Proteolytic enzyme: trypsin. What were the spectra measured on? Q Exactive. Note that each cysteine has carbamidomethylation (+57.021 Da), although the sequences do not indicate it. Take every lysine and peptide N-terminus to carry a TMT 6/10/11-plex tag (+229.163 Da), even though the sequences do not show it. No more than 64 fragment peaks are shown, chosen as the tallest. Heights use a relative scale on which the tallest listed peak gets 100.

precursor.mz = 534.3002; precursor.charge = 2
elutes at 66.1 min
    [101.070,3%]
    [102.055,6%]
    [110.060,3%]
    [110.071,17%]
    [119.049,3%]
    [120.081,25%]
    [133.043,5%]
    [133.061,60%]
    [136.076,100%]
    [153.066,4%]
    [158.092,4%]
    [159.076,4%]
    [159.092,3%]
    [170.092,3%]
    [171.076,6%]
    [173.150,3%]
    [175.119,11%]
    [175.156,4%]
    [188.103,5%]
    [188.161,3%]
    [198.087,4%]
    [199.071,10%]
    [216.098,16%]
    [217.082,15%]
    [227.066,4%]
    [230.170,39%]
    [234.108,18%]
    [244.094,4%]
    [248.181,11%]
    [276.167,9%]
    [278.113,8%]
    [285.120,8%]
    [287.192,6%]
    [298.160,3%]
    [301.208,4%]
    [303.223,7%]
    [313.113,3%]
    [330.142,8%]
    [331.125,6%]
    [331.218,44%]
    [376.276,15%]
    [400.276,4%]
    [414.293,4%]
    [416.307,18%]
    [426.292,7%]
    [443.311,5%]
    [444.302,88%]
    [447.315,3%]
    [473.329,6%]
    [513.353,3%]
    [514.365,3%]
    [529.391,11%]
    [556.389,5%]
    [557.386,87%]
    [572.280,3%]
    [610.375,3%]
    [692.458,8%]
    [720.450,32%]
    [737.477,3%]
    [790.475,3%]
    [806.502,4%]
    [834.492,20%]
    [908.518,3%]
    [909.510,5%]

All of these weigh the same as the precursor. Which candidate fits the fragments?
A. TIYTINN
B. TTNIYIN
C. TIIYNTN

Answer: C, TIIYNTN.

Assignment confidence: confident
Peak identities:
m/z 133.061: y1
m/z 136.076: imm. Y
m/z 216.098: y2-H2O
m/z 217.082: y2-NH3
m/z 230.170: whole tag
m/z 234.108: y2
m/z 278.113: int YN
m/z 303.223: a1
m/z 330.142: y3-H2O
m/z 331.125: y3-NH3
m/z 331.218: b1
m/z 416.307: a2
m/z 426.292: b2-H2O
m/z 444.302: b2
m/z 529.391: a3
m/z 557.386: b3
m/z 692.458: a4
m/z 720.450: b4
m/z 806.502: a5
m/z 834.492: b5